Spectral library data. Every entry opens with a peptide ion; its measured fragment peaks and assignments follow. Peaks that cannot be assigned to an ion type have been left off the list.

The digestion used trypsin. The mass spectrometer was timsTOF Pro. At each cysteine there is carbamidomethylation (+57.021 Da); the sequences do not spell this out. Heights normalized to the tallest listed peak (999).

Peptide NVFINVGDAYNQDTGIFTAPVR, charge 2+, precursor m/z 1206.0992
361.18 | 51 "b3"
371.24 | 45 "y3"
375.20 | 12 "internal-FIN"
474.28 | 24 "b4"
543.32 | 21 "y5"
588.31 | 28 "b5"
670.36 | 35 "b6-NH3"
687.38 | 110 "b6"
690.39 | 118 "y6"
744.40 | 13 "b7"
860.50 | 31 "y8"
913.43 | 17 "b9-NH3"
1076.57 | 13 "y10"
1093.52 | 15 "b10"
1318.67 | 26 "y12"
2198.07 | 54 "y20"
2411.19 | 999 "precursor"
Certainty: 99%

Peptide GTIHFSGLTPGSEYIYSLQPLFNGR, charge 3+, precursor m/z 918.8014
329.18 | 32 "internal-SLQ"
346.18 | 44 "y3"
352.20 | 61 "y6++"
416.22 | 31 "y7++"
493.25 | 66 "y4"
534.22 | 85 "internal-PGSEY"
556.28 | 38 "b5"
703.39 | 999 "y6"
813.43 | 44 "b8"
831.45 | 312 "y7"
896.46 | 101 "b9-H2O"
914.47 | 113 "b9"
944.53 | 147 "y8"
1017.50 | 28 "b19-H2O++"
1031.56 | 65 "y9"
1194.63 | 112 "y10"
1284.62 | 234 "b13"
1419.69 | 87 "a14"
1429.67 | 110 "b14-H2O"
1447.68 | 355 "b14"
1532.76 | 91 "a15"
1560.76 | 396 "b15"
1705.82 | 137 "b16-H2O"
1723.84 | 307 "b16"
1792.84 | 145 "b17-H2O"
1905.94 | 232 "b18-H2O"
2052.02 | 169 "b19"
Certainty: 99%

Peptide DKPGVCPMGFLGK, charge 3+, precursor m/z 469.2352
398.21 | 121 "b4"
433.19 | 260 "internal-PMGF"
464.28 | 254 "y4"
497.27 | 369 "b5"
521.30 | 999 "y5"
629.31 | 333 "a6"
652.34 | 309 "y6"
657.30 | 242 "b6"
749.40 | 303 "y7"
Certainty: 99%

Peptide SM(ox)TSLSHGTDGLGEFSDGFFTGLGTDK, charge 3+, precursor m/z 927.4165
533.29 | 121 "y5"
590.31 | 469 "y6"
622.79 | 124 "y12++"
630.77 | 120 "b13++"
691.36 | 383 "y7"
812.35 | 155 "b16++"
838.43 | 699 "y8"
869.86 | 87 "b17++"
889.36 | 94 "b18-H2O++"
918.40 | 107 "b9"
962.91 | 114 "b19-H2O++"
971.91 | 120 "b19++"
985.49 | 186 "y9"
1042.52 | 355 "y10"
1090.44 | 225 "b11"
1115.47 | 93 "b22-H2O++"
1244.58 | 219 "y12"
1389.59 | 999 "b14"
1391.65 | 333 "y13"
1508.66 | 92 "a15"
1518.65 | 249 "b15-H2O"
1536.65 | 361 "b15"
1559.69 | 219 "y15-H2O"
1577.71 | 140 "y15"
1605.68 | 146 "b16-H2O"
1623.70 | 390 "b16"
1720.70 | 128 "b17-H2O"
2190.92 | 135 "b21"
2245.00 | 115 "y22"
2361.02 | 90 "b23"
2546.16 | 422 "y25"
2780.23 | 494 "precursor"
Certainty: 99%

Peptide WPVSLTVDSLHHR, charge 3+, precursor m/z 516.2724
295.15 | 187 "y2-NH3"
312.18 | 161 "y2"
432.21 | 141 "y3-NH3"
449.24 | 108 "y3"
482.75 | 74 "y8++"
562.31 | 139 "y4"
623.33 | 89 "y11-H2O++"
649.35 | 590 "y5"
764.38 | 999 "y6"
863.44 | 594 "y7"
946.49 | 74 "y8-H2O"
947.47 | 78 "y8-NH3"
964.49 | 720 "y8"
1077.58 | 145 "y9"
1164.62 | 307 "y10"
1263.68 | 122 "y11"
Certainty: 99%